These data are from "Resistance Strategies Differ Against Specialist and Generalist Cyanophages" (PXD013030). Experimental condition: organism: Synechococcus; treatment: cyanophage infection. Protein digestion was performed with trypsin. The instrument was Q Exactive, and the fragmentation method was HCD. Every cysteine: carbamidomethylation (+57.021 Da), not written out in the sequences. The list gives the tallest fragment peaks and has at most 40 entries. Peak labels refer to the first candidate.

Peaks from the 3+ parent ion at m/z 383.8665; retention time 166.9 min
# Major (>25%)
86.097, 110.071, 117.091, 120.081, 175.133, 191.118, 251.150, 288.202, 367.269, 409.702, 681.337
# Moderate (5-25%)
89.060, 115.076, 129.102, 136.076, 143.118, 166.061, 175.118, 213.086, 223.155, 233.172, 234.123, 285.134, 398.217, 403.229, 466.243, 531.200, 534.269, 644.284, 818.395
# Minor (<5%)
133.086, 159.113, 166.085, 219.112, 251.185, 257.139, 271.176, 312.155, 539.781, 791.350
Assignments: y1 (175.12), y2 (288.20), y3 (403.23), y4 (534.27), y5 (681.34), y6 (818.40), y6 2+ (409.70), y7 2+ (466.24), y8 2+ (539.78), b2 (219.11), y2-NH3 (271.18), a2 (191.12), internal-LH-CO (223.16), internal-LH (251.15), internal-HF-CO (257.14), internal-HF (285.13), internal-FLH (398.22), internal-HFMD (531.20), Imm-L/I (86.10), Imm-H (110.07), Imm-F (120.08)
Candidate: AFLHFMDLR
Match probability: 99%
Alternative assignments: none in contention
Formula: C54H80N14O12S | Precursor mass error: -2.1 ppm | Explained intensity: 70%